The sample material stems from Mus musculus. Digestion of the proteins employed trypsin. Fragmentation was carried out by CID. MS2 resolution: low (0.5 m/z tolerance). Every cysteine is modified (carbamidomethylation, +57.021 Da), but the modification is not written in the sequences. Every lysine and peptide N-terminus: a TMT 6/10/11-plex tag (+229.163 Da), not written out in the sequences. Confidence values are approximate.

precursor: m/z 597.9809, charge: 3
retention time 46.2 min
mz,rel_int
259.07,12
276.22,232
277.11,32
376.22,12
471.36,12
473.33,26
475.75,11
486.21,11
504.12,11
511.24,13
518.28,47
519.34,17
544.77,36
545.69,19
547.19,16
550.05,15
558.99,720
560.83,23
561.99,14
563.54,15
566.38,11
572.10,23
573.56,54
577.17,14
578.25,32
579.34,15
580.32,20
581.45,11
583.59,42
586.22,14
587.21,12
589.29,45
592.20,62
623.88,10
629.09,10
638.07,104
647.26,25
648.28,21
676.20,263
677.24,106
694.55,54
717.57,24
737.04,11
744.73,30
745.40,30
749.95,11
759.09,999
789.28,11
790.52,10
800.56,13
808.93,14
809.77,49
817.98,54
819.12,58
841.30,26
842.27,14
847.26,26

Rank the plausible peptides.
ESTELRAEEIETR, probability 0.99

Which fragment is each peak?
276.22	y2+
473.33	b6++
518.28	y4+
519.34	y4+ 13C
558.99	y9++
638.07	b9++
647.26	y5+
676.20	b4+
677.24	b4+ 13C
694.55	b10++
717.57	y12++
759.09	b11++
847.26	y7+

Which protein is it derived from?
Liprin-alpha 4 (Ppfia4, B8QI36), residues 596 to 608.

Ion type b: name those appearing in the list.
b4, b6, b9, b10 and b11.